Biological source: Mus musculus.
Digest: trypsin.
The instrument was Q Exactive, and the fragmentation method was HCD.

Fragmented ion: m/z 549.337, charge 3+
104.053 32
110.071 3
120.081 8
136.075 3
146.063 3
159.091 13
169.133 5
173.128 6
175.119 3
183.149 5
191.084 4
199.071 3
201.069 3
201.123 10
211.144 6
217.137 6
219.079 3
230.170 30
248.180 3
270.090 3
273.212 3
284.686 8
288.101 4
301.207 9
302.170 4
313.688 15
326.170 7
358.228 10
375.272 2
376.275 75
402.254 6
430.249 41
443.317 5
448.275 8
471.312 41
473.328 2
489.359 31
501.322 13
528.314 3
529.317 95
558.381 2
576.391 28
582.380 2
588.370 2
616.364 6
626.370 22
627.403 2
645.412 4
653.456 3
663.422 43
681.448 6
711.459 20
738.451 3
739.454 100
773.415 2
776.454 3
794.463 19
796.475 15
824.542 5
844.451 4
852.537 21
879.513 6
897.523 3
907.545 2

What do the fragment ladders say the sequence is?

The precursor, m/z 549.337 with charge state 3+, has neutral mass 1644.989 Da.

For the y series, read from the C-terminus and start from water plus a proton (19.018):
y1 376.275: +357.257 = K(+229.16)
y2 489.359: +113.084 = L/I
y3 576.391: +87.032 = S
y4 663.422: +87.031 = S
y5 794.463: +131.041 = M
y6 907.545: +113.082 = L/I
Remaining mass between the last y ion and MH+: 738.45 = a gap that this step does not resolve

Series: b; read from: N-terminus; start: a proton (1.007):
b1 301.207: +300.200 = A with the terminal +229.16
b2 430.249: +129.042 = E
b3 529.317: +99.068 = V
b4 626.370: +97.053 = P
b5 739.454: +113.084 = L/I
b6 852.537: +113.083 = L/I

Sequence matched: [TMT6plex]-AEVPLIMSSIK[TMT6plex] (theoretical mass 1644.989 Da). These steps cannot tell L from I.

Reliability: confident
Identified fragments:
104.053  imm(M)
173.128  int SI-CO
183.149  int PL-CO
191.084  int MS-CO
201.069  int MS-H2O
201.123  int SI
211.144  int PL
219.079  int MS
230.170  intact tag
273.212  a1
301.207  b1
326.170  int EVP
376.275  y1
402.254  a2
430.249  b2
489.359  y2
501.322  a3
529.317  b3
558.381  y3-H2O
576.391  y3
626.370  b4
645.412  y4-H2O
663.422  y4
711.459  a5
739.454  b5
776.454  y5-H2O
794.463  y5
824.542  a6
852.537  b6
907.545  y6